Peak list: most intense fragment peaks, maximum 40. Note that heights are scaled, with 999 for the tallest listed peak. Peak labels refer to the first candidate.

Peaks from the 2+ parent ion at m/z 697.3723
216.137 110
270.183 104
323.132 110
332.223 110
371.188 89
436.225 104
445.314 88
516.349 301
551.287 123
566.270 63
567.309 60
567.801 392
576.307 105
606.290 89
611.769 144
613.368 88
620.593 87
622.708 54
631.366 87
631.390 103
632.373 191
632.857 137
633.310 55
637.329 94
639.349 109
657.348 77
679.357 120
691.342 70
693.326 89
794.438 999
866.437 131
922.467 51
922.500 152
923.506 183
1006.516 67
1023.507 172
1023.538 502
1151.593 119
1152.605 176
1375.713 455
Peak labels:
332.223 y2 +K[Carbamidomethyl]K
445.314 y3 +L
516.349 y4 +A
631.366 y5 +D
794.438 y6 +Y
922.500 y7 +Q
1023.538 y8 +T
1151.593 y9 +Q
576.307 y9++
632.857 y10++ +L
371.188 b3 +ELQ
613.368 y5-H2O
1006.516 y8-NH3
567.309 y9-H2O++
567.801 y9-NH3++
Candidate: ELQTQYDALK[Carbamidomethyl]K
Estimated confidence: more likely than not
Next best: ELQTQYDALKK[Carbamidomethyl] (less likely)
The site of the modification is ambiguous.
Precursor neutral mass: 1392.730 Da

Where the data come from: The sample derives from Mus musculus. Sample conditions: method: nanoLC-MS/MS, timsTOF Pro. Protease: trypsin.